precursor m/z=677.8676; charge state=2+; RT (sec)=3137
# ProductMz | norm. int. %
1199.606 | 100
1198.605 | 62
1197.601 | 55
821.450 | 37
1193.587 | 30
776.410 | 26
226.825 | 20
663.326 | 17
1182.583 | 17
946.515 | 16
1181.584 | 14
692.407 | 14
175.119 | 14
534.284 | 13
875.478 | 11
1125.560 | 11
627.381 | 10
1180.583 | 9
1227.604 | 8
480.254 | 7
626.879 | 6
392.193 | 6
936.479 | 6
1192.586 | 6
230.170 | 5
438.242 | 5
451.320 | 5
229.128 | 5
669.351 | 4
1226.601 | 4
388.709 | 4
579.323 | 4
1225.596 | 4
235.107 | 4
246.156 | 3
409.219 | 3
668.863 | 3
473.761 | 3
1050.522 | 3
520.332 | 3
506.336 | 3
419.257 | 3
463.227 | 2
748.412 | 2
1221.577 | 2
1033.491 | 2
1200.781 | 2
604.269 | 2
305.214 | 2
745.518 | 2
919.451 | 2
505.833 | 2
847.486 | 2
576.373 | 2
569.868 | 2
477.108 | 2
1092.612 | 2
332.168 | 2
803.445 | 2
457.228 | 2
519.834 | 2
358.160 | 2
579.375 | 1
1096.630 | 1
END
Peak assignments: y1 +R (175.119), y2 +A (246.156), y3 +Y (409.219), y4 +A (480.254), y5 +V (579.323), y6 +L (692.407), y7 +E (821.450), y8 +D (936.479), b1 +[TMTpro]-N (419.257), b2 +D (534.284), b3 +E (663.326), b4 +L (776.410), b5 +V (875.478), b6 +A (946.515), y2-NH3 (229.128), y3-NH3 (392.193), y4-NH3 (463.227), y7-H2O (803.445), y8-NH3 (919.451), a4 (748.412), a5 (847.486), prec-H2O++ (668.863), prec-NH3++ (669.351), int. DEL (358.160), int. DELV (457.228), cleaved tag (305.214)
Proposed sequence: [TMTpro]-NDELVAYAR (secure)
Mods: a TMTpro tag on the N-terminus
Formula: C53[13C]7H96N14[15N]2O19
Calculated mass: 1353.7213 Da
Bond coverage: 8 of 8
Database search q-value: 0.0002
Stretches of unproven order: none

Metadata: Proteins were cut into peptides with trypsin. The experiment used Orbitrap Fusion Lumos as its mass spectrometer.